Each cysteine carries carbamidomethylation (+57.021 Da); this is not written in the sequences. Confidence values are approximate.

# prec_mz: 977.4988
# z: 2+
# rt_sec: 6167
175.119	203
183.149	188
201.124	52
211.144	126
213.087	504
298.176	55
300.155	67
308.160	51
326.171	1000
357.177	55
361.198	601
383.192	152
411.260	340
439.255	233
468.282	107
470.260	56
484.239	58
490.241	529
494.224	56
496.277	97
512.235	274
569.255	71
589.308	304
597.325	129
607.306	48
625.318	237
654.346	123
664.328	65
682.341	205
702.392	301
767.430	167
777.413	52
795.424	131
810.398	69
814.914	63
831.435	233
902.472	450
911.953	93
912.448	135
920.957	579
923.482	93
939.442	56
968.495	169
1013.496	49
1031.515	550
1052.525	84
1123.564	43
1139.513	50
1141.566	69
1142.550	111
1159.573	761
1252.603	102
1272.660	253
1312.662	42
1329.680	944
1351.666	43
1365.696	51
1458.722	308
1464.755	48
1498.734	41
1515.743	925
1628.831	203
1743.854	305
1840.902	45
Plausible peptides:
1. LPDLGEGLQEAELVEWR, probability 99%
Modified residues: none | Chemical formula: C87H136N22O29 | Error: -0.7 ppm | Matched intensity: 96% | Bond coverage: 16 of 16 | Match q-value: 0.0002 | Precursor neutral mass: 1952.983 Da | Order not shown by the fragments: none
Assignments:
mz,ion
175.119,y1
183.149,a2
211.144,b2
213.087,PD internal
298.176,a3
300.155,LGE internal
308.160,b3-H2O
326.171,b3
357.177,LGEG internal
361.198,y2
383.192,PDLG internal
411.260,a4
439.255,b4
468.282,a5
490.241,y3
496.277,b5
512.235,PDLGE internal
569.255,PDLGEG internal
589.308,y4
597.325,a6
607.306,b6-H2O
625.318,b6
654.346,a7
664.328,b7-H2O
682.341,b7
702.392,y5
767.430,a8
777.413,b8-H2O
795.424,b8
814.914,y14^2+
831.435,y6
902.472,y7
911.953,y16-H2O^2+
912.448,y16-NH3^2+
920.957,y16^2+
923.482,b9
968.495,precursor-H2O^2+
1013.496,y8-H2O
1031.515,y8
1052.525,b10
1123.564,b11
1141.566,y9-H2O
1142.550,y9-NH3
1159.573,y9
1252.603,b12
1272.660,y10
1312.662,y11-NH3
1329.680,y11
1365.696,b13
1458.722,y12
1464.755,b14
1515.743,y13
1628.831,y14
1743.854,y15
1840.902,y16

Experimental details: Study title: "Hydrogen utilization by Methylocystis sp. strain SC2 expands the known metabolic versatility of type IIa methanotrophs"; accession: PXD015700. The analysed material came from Methylocystis hydrogenophila. Recorded for this sample: strain: SC2; material: cells. The proteins were cleaved with trypsin. The instrument used was Q Exactive.